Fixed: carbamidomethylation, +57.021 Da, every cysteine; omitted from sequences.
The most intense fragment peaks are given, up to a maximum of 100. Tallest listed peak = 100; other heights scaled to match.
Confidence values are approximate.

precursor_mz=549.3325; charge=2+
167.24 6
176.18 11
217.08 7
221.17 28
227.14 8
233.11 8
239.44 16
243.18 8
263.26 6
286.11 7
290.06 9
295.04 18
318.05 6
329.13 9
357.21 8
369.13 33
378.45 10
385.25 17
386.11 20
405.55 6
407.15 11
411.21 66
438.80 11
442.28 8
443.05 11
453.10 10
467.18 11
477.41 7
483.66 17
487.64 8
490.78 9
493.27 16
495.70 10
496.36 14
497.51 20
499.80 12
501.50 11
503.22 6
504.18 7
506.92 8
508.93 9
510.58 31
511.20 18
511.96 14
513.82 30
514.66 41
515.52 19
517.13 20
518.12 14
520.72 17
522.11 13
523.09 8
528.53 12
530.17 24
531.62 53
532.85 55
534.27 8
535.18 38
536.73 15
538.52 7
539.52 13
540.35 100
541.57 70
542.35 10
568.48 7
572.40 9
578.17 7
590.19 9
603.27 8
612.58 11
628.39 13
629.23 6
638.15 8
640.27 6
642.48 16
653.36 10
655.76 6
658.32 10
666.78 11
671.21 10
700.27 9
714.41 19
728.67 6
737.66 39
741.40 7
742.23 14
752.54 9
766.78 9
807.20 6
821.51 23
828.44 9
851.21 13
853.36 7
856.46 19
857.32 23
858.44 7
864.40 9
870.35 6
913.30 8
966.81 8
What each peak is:
- 329.13: a3
- 357.21: y3 or b3
- 540.35: prec-H2O²⁺
- 628.39: b6
- 629.23: b6 M+1
- 856.46: y8
Candidate: KLDSSPLIPK - good, 85%
PTMs: none
Molecular formula: C50H88N12O15
Calculated monoisotopic mass: 1096.6492 Da
Precursor error: +1.1 ppm
Share of listed intensity explained: 10%
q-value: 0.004
Organism: Ceratopteris richardii
Observed mass: 1096.650 Da

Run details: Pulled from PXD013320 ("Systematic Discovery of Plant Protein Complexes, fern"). organism=Ceratopteris richardii. Conditions of this sample: run type: fraction series; material: frond extract; extract: native extract, size exclusion chromatography. Digest: trypsin. The data come from Orbitrap Fusion. Fragment masses are of low resolution, good to about 0.5 m/z.